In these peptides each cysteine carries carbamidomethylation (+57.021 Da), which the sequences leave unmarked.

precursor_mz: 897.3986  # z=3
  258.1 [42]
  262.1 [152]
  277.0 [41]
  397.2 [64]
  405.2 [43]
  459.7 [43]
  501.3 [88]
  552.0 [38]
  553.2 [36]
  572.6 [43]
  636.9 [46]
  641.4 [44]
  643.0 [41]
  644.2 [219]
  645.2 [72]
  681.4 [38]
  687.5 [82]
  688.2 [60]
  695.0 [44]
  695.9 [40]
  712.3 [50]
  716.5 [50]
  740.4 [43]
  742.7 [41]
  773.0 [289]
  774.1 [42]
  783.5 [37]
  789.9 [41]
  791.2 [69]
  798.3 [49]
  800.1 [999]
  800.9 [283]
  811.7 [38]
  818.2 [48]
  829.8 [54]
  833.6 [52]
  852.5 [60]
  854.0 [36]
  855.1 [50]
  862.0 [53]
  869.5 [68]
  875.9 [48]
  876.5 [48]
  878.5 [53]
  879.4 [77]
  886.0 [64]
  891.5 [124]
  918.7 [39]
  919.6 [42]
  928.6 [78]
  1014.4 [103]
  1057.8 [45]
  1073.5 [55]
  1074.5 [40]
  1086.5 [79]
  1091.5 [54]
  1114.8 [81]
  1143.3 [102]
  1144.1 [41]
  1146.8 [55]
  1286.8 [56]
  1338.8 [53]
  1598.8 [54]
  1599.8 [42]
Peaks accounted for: 262.1 y2 +SR, 919.6 y8, 644.2 y12(2+), 800.1 y16(2+), 878.5 y18(2+) +GV, 1014.4 y21(2+) +GNT, 1086.5 y23(2+) +GS, 1114.8 y24(2+) +G, 1143.3 y25(2+) +G, 258.1 b3 +AGE, 405.2 b4 +M[+15.9949], 1091.5 b13, 501.3 b6-H2O, 1073.5 b13-H2O, 891.5 prec-H2O(3+)
Best hit: AGEM[+15.9949]GGGSGNTGVPGASPAAEGNKN[+0.9840]QDSR [45%]; alternatively AGEM[+15.9949]GGGSGNTGVPGASPAAEGN[+0.9840]KNQDSR [35%]; alternatively AGEM[+15.9949]GGGSGNTGVPGASPAAEGNKNQ[+0.9840]DSR [10%]
The fragments leave the site open.
Observed mass: 2689.174 Da

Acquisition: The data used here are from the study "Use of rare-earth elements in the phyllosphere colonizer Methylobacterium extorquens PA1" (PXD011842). The sample under study is from Methylorubrum extorquens PA1. Experimental condition: strain: PA1; material: bacterial cells. Protease: trypsin. Run on Orbitrap Fusion, fragmented with HCD. Fragment m/z values are accurate only to about 0.5.